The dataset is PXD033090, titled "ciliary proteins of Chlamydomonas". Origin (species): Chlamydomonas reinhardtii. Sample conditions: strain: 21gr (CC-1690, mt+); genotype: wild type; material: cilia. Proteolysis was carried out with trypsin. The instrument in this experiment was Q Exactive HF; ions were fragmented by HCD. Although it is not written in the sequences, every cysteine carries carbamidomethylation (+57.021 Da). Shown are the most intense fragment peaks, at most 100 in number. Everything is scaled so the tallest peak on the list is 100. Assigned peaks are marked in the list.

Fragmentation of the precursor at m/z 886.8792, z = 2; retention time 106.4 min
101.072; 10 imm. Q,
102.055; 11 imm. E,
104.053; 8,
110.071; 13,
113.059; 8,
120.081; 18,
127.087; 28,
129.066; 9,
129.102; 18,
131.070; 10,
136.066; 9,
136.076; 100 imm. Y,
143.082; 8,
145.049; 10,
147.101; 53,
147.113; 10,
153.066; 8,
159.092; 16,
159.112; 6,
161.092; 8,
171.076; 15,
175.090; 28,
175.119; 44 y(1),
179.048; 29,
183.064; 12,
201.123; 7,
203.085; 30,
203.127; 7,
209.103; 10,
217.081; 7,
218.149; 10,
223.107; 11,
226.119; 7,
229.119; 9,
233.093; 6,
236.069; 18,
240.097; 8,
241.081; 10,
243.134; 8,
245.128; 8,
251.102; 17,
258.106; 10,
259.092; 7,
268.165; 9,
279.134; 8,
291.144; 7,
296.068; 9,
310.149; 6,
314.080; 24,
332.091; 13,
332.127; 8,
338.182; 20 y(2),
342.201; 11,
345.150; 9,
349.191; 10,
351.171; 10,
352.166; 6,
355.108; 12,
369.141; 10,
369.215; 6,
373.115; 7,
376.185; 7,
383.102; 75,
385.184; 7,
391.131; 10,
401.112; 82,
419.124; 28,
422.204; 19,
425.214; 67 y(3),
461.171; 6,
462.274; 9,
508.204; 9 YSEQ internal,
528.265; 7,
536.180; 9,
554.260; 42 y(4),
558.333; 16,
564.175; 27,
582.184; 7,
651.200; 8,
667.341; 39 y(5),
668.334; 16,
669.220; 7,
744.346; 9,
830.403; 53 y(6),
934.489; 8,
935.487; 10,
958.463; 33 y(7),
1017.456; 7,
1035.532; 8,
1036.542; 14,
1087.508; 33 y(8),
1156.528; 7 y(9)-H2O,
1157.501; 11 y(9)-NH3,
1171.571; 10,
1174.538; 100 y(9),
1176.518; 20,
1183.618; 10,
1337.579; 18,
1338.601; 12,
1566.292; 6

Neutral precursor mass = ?
1771.744 Da [(m/z − 1.00728) × 2].

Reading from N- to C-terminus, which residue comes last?
Arginine [R].

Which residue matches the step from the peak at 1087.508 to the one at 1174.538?
Between the peaks lies a gap of 87.030, matching serine (S), for which the residue mass is 87.032.

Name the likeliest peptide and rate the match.
CSTSYSEQYLESYR
Probability: 0.99
Next best: nothing close
Another precursor seems to contribute: AMEEQFTAQTATLMAK (2+, m/z 885.93): 147.113 y(1); 203.085 b(2); 218.149 y(2); 332.127 b(3); 349.191 y(3); 461.171 b(4); 462.274 y(4)